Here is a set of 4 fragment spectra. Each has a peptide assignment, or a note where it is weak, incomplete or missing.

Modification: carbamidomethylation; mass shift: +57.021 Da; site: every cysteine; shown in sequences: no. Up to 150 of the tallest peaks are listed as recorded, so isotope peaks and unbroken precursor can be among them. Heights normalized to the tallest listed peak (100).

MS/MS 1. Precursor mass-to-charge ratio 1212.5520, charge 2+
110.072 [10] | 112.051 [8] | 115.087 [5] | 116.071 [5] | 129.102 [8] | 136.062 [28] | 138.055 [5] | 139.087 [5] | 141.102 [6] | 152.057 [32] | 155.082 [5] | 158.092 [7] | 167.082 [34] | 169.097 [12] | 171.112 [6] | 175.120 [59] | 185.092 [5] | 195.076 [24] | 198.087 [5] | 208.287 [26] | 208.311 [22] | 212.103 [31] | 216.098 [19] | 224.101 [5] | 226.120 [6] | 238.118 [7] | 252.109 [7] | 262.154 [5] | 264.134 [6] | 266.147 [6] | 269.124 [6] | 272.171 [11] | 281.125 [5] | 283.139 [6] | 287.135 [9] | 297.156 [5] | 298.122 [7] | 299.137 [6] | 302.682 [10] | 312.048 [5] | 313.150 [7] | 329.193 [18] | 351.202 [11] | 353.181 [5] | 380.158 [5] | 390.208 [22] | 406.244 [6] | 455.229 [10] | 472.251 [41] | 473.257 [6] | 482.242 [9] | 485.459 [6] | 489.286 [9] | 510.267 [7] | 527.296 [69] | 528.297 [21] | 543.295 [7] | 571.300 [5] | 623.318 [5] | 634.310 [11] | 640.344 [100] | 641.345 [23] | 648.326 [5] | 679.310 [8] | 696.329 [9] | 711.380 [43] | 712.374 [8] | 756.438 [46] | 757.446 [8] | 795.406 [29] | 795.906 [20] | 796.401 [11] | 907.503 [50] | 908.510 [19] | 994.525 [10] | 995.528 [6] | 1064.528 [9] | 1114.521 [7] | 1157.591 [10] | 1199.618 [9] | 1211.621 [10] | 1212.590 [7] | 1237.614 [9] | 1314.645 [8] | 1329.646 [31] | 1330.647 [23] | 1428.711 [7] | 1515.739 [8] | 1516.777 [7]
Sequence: NPSSQS[Phospho]LNSVGDYSPVAPAPAER isolated at M+1 (confidence 65%); else NPSS[Phospho]QSLNSVGDYSPVAPAPAER isolated at M+1 (confidence 15%); else NPSSQSLNS[Phospho]VGDYSPVAPAPAER isolated at M+1 (confidence 15%)
The fragments leave the site open.
Peak identities for the first candidate:
mz,ion
175.120,y1
472.251,y4
543.295,y5
640.344,y6
711.380,y7
907.503,y9
994.525,y10
1157.591,y11
1329.646,y13
1428.711,y14
1515.739,y15
212.103,b2
299.137,b3
158.092,y1-NH3
287.135,y2-NH3
455.229,y4-NH3
623.318,y6-NH3
195.076,b2-NH3
281.125,b3-H2O
696.329,b7-H3PO4
141.102,internal AP-CO
167.082,internal PS-H2O
169.097,internal AP
171.112,internal VA
185.092,internal PS
198.087,internal SQ-H2O
216.098,internal SQ
473.257,y4 13C
641.345,y6 13C
908.510,y9 13C
995.528,y10 13C
1330.647,y13 13C

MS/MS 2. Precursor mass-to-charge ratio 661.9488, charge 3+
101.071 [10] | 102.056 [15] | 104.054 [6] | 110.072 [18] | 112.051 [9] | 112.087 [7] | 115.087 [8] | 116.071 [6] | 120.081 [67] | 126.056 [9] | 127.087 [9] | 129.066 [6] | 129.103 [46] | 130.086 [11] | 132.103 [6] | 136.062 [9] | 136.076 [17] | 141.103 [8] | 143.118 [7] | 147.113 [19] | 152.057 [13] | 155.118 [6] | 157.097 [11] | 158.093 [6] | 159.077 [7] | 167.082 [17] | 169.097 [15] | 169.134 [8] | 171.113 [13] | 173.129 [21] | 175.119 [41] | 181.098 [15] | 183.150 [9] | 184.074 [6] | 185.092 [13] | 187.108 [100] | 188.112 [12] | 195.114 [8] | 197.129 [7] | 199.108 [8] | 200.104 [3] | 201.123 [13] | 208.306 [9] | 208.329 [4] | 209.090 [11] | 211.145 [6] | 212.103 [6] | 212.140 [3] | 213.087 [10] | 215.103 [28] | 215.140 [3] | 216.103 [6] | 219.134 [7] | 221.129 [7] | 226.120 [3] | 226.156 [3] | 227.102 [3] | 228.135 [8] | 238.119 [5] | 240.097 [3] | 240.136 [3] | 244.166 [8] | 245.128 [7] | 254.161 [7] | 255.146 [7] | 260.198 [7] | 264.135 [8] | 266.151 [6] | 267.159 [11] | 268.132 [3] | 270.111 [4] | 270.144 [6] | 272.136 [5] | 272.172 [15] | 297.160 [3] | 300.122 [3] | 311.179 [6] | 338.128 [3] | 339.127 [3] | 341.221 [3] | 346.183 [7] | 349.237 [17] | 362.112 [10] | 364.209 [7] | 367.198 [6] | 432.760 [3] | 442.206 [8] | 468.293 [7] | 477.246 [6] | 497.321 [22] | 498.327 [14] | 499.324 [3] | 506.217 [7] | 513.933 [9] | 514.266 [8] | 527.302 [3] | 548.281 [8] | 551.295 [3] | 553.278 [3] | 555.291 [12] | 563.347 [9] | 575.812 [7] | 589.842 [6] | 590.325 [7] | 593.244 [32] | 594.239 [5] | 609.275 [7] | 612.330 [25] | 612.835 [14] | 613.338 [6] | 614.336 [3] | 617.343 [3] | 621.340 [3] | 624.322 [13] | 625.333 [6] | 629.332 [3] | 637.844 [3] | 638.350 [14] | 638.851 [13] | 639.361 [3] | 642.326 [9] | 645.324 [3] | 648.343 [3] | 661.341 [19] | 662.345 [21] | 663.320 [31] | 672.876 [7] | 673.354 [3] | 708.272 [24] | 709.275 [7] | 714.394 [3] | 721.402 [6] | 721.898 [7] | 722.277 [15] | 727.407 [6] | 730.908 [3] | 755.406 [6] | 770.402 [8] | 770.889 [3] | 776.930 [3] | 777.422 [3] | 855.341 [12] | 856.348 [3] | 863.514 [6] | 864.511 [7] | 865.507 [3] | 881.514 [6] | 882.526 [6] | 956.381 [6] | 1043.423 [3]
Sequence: RESS[Phospho]ISLSSTFDSCGNR isolated at M+1 (confidence 50%); else RES[Phospho]SISLSSTFDSCGNR isolated at M+1 (confidence 35%); else RESSIS[Phospho]LSSTFDSCGNR isolated at M+1 (confidence 10%)
The fragments leave the site open.
Peak identities for the first candidate:
mz,ion
175.119,y1
346.183,y3
506.217,y4
593.244,y5
708.272,y6
855.341,y7
956.381,y8
1043.423,y9
158.093,y1-NH3
272.136,y2-NH3
442.206,b4-H3PO4
555.291,b5-H3PO4
642.326,b6-H3PO4
755.406,b7-H3PO4
102.056,imm. E
112.087,imm. R-NH3
120.081,imm. F
709.275,y6 13C
856.348,y7 13C

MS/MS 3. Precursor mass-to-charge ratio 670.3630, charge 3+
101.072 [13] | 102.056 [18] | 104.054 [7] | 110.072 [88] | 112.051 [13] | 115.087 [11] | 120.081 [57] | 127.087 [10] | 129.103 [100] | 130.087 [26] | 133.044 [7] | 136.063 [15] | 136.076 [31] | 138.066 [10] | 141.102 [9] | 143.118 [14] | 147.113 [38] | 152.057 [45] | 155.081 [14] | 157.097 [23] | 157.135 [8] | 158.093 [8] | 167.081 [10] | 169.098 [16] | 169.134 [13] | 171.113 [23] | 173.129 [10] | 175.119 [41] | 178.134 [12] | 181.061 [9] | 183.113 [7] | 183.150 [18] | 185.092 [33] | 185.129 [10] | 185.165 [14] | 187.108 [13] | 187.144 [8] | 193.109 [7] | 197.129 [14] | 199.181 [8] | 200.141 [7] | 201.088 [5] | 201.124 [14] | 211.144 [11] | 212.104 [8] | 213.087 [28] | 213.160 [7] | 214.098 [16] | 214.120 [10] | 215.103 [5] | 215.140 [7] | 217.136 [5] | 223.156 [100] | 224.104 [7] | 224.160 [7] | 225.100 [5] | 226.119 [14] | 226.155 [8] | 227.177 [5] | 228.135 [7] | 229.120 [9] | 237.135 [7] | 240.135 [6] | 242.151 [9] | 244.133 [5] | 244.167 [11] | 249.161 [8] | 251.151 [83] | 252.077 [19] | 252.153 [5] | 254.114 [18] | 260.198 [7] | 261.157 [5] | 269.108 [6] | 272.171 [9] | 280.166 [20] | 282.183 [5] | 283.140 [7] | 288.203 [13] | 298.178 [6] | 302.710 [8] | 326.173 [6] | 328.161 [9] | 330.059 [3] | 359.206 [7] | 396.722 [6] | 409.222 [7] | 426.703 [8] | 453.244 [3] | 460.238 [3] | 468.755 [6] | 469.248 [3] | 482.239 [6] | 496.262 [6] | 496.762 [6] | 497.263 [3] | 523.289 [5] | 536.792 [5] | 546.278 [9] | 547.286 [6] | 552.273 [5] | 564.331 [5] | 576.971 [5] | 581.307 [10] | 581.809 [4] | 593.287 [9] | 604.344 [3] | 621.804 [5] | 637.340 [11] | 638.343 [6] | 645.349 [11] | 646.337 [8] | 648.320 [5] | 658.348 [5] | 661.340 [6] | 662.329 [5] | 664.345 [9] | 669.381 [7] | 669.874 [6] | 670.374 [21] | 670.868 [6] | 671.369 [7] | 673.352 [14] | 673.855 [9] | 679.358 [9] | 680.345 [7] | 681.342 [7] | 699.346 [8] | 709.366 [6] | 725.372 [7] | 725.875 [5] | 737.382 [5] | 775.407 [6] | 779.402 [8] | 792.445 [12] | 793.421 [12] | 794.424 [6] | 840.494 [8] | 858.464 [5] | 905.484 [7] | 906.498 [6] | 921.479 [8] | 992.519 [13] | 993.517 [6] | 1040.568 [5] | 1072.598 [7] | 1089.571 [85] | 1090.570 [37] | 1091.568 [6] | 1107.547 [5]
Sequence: LGADLSHVICTPNAAQVIK isolated at M+2 (confidence 60%); else none of these (confidence 40%)
Peak identities:
mz,ion
147.113,y1
260.198,y2
244.167,y4^2
840.494,y8
171.113,b2
242.151,b3
793.421,b8
725.372,b14^2
129.103,y1-H2O
130.087,y1-NH3
775.407,b8-H2O
143.118,a2
101.072,imm. Q
110.072,imm. H
133.044,imm. C(cam)
725.875,b14^2 13C
794.424,b8 13C

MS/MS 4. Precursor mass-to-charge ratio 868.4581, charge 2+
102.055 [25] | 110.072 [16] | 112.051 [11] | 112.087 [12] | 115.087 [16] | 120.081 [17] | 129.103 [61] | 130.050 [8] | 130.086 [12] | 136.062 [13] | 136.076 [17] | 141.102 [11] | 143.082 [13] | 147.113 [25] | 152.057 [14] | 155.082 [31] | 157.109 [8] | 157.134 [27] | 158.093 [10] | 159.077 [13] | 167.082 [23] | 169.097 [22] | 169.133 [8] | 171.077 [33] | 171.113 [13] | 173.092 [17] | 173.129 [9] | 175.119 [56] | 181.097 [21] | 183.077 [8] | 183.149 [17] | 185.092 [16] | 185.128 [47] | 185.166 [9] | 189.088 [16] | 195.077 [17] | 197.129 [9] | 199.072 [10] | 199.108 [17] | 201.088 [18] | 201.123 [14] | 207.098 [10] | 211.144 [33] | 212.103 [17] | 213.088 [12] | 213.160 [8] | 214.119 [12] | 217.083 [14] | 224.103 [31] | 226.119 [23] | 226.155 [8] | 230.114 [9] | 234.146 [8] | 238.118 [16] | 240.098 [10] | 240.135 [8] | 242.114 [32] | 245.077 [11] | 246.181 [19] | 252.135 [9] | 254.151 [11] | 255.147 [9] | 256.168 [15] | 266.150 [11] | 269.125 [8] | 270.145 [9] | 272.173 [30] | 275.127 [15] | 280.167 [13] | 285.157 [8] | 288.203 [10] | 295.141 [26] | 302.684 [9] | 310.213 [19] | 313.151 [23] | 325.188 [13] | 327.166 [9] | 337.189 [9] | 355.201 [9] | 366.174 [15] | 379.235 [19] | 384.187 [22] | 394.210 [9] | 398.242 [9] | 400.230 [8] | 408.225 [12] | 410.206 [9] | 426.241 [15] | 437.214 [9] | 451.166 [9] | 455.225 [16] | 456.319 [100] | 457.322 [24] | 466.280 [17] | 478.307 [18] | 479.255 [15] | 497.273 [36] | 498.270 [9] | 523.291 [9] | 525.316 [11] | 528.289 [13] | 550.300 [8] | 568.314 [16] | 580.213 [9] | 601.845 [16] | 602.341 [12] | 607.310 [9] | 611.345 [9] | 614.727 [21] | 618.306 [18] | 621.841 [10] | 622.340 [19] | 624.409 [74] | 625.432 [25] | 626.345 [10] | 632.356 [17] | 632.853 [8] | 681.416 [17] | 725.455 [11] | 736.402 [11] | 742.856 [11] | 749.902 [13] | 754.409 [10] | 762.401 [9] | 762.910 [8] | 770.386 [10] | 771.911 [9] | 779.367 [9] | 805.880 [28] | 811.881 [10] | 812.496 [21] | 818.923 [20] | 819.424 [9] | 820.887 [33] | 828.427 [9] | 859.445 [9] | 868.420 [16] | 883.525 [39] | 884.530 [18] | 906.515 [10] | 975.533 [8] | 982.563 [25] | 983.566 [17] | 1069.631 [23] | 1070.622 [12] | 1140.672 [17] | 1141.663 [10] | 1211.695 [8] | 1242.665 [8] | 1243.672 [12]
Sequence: LAAST[Phospho]AASVASTPAPLVK isolated at M+1 (confidence 55%); else LAAS[Phospho]TAASVASTPAPLVK isolated at M+1 (confidence 40%)
The fragments leave the site open.
Peak identities for the first candidate:
mz,ion
147.113,y1
246.181,y2
456.319,y4
624.409,y6
725.455,y7
812.496,y8
883.525,y9
1069.631,y11
1140.672,y12
1211.695,y13
185.128,b2
256.168,b3
129.103,y1-H2O
130.086,y1-NH3
325.188,b4-H2O
426.241,b5-H3PO4
497.273,b6-H3PO4
568.314,b7-H3PO4
754.409,b9-H3PO4
157.134,a2
859.445,p-NH3^2
212.103,internal AAS-H2O
230.114,internal AAS
252.135,internal TPA-H2O
266.150,internal PAP
270.145,internal TPA
310.213,internal PLV
379.235,internal PAPL
478.307,internal PAPLV
457.322,y4 13C
884.530,y9 13C

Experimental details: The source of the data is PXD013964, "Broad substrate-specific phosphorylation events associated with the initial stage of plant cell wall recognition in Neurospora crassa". Organism: Neurospora crassa. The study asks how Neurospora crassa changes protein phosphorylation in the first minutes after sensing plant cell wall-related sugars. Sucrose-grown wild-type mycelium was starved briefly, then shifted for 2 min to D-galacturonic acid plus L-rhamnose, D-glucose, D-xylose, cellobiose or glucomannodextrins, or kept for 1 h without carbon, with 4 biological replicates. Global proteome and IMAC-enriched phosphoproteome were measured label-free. The protease here was trypsin. Note that the instrument was Q Exactive.